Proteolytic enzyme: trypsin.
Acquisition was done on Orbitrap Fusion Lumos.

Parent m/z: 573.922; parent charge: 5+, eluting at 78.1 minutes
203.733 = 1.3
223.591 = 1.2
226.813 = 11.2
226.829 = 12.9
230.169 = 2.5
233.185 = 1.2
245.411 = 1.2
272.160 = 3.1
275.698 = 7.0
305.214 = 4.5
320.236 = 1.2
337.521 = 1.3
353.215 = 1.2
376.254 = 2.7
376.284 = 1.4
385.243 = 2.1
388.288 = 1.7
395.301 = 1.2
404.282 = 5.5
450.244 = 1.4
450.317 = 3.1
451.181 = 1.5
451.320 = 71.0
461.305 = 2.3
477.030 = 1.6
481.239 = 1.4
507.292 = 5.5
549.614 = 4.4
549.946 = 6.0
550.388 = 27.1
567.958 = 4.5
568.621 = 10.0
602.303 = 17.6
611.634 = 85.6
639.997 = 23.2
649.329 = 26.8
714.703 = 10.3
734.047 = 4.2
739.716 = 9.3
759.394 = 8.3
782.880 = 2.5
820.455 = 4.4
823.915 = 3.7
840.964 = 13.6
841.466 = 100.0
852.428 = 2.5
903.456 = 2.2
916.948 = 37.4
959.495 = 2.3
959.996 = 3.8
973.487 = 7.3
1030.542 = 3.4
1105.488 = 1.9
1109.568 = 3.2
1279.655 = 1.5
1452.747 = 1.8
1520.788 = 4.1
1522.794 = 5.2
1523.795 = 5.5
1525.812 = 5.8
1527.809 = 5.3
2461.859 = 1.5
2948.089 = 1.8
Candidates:
- [TMTpro]-AMVVDQFREHEGEIITGVVK[TMTpro] | high
Theoretical neutral mass: 2864.5715 Da
Share of listed intensity explained: 54%
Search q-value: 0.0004
Order taken from the database: V3-D5, Q6-H10, I15-G17
Peak annotations: 451.32 y1; 550.39 y2; 275.70 y2++; 376.25 b1; 507.29 b2; 820.46 b5; 759.39 b10++; 823.92 b11++; 549.61 b11+++; 852.43 b12++; 568.62 b12+++; 916.95 b13++; 611.63 b13+++; 973.49 b14++; 649.33 b14+++; 739.72 b17+++; 272.16 internal-ITG; 385.24 internal-IITG; 305.21 intact tag; 549.95 b11+++ M+1